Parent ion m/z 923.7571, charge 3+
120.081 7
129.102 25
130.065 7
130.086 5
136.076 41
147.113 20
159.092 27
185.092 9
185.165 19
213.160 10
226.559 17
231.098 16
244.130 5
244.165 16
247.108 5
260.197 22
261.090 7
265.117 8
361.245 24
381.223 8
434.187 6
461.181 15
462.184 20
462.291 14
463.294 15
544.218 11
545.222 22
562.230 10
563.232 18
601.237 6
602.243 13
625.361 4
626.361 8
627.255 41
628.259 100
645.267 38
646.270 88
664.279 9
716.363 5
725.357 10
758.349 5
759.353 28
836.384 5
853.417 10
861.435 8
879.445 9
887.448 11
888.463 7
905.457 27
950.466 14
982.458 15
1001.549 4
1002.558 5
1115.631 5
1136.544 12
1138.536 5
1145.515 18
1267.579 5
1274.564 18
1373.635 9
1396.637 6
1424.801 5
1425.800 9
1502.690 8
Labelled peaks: 120.081 is imm F, 129.102 is y1-H2O, 130.086 is y1-NH3, 136.076 is imm Y, 147.113 is y1, 159.092 is imm W, 185.165 is a2, 213.160 is b2, 244.165 is y2, 381.223 is y3, 716.363 is b6, 725.357 is y6, 836.384 is y7-NH3, 853.417 is y7, 950.466 is b8, 982.458 is y8, 1136.544 is b9, 1145.515 is y9, 1267.579 is b10, 1274.564 is y10, 1373.635 is y11, 1396.637 is b11
Hits:
  VIDKMESFWMEVEYEQSQEHPK	0.99
Molecular formula: C123H181N29O40S2; Calculated mass: 2768.2462 Da; Precursor mass error: +1.2 ppm; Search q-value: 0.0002; Source protein: Redox protein, regulator of disulfide bond formation (Ferpe_1181, H9UCN1); Residues: 66-87; Species: Fervidobacterium pennivorans; Order not shown by the fragments: V1-I2, D3-E6, S7-F8, S17-E19

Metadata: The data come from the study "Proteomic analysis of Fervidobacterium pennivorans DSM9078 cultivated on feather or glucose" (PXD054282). Sample source (organism): Fervidobacterium pennivorans DSM 9078. Recorded for this sample: strain: DSM 9078; genome: CP003260. The digest was prepared with trypsin. The instrument in this experiment was Orbitrap Exploris 480.